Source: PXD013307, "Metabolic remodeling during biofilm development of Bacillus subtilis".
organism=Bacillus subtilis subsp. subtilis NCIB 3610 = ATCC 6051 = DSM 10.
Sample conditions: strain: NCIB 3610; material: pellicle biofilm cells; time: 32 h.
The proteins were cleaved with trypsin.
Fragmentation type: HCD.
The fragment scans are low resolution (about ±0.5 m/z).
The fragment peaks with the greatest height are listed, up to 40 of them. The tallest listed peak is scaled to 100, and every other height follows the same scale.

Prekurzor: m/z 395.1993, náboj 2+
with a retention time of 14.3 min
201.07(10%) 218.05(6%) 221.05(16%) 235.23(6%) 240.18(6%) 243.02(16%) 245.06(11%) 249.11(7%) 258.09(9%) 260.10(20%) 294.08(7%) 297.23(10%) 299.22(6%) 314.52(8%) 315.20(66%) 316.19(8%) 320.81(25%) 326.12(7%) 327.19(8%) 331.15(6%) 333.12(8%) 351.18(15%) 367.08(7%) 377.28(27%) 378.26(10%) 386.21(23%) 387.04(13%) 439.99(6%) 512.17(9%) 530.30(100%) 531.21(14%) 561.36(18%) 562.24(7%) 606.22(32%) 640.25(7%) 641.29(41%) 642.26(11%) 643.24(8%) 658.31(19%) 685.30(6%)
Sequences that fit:
1) MQGSAPAK - secure, 99%
Mods: none | Molecular formula: C32H56N10O11S | Monoisotopic mass: 788.3851 Da | Mass error: -1.3 ppm | Explained intensity: 51% | Backbone bonds with an ion: 4 of 7 | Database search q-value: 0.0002 | From protein: Methionine--tRNA ligase (metG, P37465) | Location: 536-543 | Taxon: Bacillus subtilis | Neutral mass: 788.384 Da | Residues whose order the peaks leave open: G3-A5, A7-K8
What each peak is:
201.07	y(2)-NH3
218.05	y(2)
243.02	b(2)-NH3
260.10	b(2)
297.23	y(3)-H2O
299.22	b(3)-H2O
315.20	y(3)
530.30	y(6)
531.21	y(6) iso1
640.25	y(7)-H2O
641.29	y(7)-NH3
642.26	y(7)-NH3 iso1
658.31	y(7)